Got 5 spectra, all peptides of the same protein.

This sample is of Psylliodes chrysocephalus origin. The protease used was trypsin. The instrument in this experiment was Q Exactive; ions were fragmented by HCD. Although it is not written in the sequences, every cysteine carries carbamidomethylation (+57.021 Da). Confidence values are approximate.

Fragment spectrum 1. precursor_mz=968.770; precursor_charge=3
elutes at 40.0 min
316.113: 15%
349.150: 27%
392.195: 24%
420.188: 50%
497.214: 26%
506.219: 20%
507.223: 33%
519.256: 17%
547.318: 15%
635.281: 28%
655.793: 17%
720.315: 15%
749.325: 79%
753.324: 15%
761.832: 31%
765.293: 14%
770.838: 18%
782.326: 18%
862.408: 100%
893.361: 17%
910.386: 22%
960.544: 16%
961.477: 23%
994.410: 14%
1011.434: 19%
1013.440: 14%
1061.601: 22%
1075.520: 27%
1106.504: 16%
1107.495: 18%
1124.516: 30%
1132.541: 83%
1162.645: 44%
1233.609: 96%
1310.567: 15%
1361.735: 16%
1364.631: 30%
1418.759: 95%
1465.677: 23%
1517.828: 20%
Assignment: QQHQMEQTLGEETMTGNVLNQDNMK
Match confidence: 99%
Peak assignments: 392.195: y3, 507.223: y4, 635.281: y5, 749.325: y6, 862.408: y7, 961.477: y8, 1075.520: y9, 1132.541: y10, 1364.631: y12, 1465.677: y13, 782.326: b6, 910.386: b7, 1011.434: b8, 506.219: b8++, 1124.516: b9, 655.793: b11++, 720.315: b12++, 770.838: b13++, 765.293: b6-NH3, 893.361: b7-NH3, 994.410: b8-NH3, 497.214: b8-H2O++, 1106.504: b9-H2O, 1107.495: b9-NH3, 761.832: b13-H2O++, 1013.440: b18-NH3++, 316.113: internal GEE

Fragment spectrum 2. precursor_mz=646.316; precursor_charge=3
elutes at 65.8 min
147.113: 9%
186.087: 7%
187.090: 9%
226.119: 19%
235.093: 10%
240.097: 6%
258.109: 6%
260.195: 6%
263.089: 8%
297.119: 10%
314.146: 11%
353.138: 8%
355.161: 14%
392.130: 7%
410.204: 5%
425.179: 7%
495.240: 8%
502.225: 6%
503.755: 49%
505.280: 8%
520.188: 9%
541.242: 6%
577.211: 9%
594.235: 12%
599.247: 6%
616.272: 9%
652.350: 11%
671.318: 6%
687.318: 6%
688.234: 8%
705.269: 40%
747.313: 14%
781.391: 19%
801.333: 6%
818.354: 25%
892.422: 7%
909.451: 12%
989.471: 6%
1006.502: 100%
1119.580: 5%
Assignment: MMEQGQILPQEFNMLK
Match confidence: 99%
Peak assignments: 147.113: y1, 260.195: y2, 505.280: y4, 652.350: y5, 781.391: y6, 909.451: y7, 1006.502: y8, 503.755: y8++, 1119.580: y9, 263.089: b2, 392.130: b3, 520.188: b4, 577.211: b5, 705.269: b6, 818.354: b7, 892.422: y7-NH3, 989.471: y8-NH3, 495.240: y8-NH3++, 801.333: b7-NH3, 235.093: a2, 186.087: internal QG, 226.119: internal PQ, 240.097: internal EQ-H2O, 258.109: internal EQ, 314.146: internal QGQ, 355.161: internal PQE, 616.272: internal PQEFN, 747.313: internal PQEFNM

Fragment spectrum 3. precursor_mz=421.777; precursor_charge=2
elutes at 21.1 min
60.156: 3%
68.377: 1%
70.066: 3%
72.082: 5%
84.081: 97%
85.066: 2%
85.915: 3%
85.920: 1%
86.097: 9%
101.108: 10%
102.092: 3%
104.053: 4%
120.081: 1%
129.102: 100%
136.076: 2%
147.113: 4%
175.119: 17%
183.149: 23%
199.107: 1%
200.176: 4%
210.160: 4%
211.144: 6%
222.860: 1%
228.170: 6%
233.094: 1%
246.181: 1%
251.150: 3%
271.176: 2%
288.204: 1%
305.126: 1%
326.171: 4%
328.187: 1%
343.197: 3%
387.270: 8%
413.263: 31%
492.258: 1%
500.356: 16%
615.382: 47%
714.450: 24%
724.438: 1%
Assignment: KVDIVLR
Match confidence: 99%
Peak assignments: 175.119: y1, 288.204: y2, 387.270: y3, 500.356: y4, 615.382: y5, 714.450: y6, 228.170: b2, 343.197: b3, 271.176: y2-NH3, 210.160: b2-H2O, 211.144: b2-NH3, 326.171: b3-NH3, 101.108: a1, 200.176: a2, 413.263: parent-NH3++, 328.187: internal VDI, 72.082: V immonium, 84.081: K-NH3 immonium, 86.097: L/I immonium

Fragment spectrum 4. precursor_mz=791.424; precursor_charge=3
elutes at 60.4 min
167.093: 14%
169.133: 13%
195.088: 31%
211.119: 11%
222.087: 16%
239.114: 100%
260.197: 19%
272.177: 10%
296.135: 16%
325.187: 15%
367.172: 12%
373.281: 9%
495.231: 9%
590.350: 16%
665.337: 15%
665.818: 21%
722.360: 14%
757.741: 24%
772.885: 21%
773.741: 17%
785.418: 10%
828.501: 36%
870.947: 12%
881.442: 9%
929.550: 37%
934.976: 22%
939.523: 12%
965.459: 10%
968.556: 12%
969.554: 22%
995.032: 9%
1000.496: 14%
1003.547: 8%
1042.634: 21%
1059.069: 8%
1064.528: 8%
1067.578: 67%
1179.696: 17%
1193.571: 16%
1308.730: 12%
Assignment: THGAQGLWNVEHLTPVQMLLK
Match confidence: 99%
Peak assignments: 260.197: y2, 373.281: y3, 828.501: y7, 929.550: y8, 1042.634: y9, 1179.696: y10, 590.350: y10++, 1308.730: y11, 939.523: y16++, 1003.547: y17++, 1067.578: y19++, 757.741: y20+++, 239.114: b2, 296.135: b3, 367.172: b4, 495.231: b5, 665.337: b7, 965.459: b9, 1064.528: b10, 1193.571: b11, 665.818: b12++, 722.360: b13++, 772.885: b14++, 870.947: b16++, 934.976: b17++, 1000.496: b18++, 995.032: y17-NH3++, 1059.069: y19-NH3++, 211.119: a2, 785.418: parent-H2O+++, 167.093: internal HG-CO, 195.088: internal HG, 325.187: internal PVQ

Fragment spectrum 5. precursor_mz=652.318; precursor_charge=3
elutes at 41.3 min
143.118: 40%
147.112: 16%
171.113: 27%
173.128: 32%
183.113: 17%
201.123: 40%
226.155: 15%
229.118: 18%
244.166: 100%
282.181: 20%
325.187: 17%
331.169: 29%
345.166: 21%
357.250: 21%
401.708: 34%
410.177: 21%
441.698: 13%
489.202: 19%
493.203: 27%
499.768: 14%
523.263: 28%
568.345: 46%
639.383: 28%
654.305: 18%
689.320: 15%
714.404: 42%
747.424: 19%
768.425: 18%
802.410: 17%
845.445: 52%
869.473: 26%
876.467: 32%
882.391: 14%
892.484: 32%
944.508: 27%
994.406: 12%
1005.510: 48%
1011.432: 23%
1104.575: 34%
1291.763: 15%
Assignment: SGHQIMGNGEVMEEVLPK
Match confidence: 99%
Peak assignments: 147.112: y1, 244.166: y2, 357.250: y3, 714.404: y6, 845.445: y7, 944.508: y8, 410.177: b4, 523.263: b5, 654.305: b6, 882.391: b9, 441.698: b9++, 1011.432: b10, 226.155: y2-H2O, 994.406: b10-NH3, 489.202: internal EVME
Another precursor seems to contribute: VTVEEDGTITIK/2 at m/z 652.85, with 201.123: b2, 747.424: y7, 876.467: y8, 1005.510: y9, 1104.575: y10

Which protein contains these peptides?
Uncharacterized protein (PSYICH_LOCUS1754, A0A9P0CJC7).

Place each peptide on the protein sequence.
KVDIVLR (53-59), SGHQIMGNGEVMEEVLPK (163-180), THGAQGLWNVEHLTPVQMLLK (225-245), QQHQMEQTLGEETMTGNVLNQDNMK (249-273), MMEQGQILPQEFNMLK (438-453).

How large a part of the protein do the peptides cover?
Coverage 19% (87/466 residues).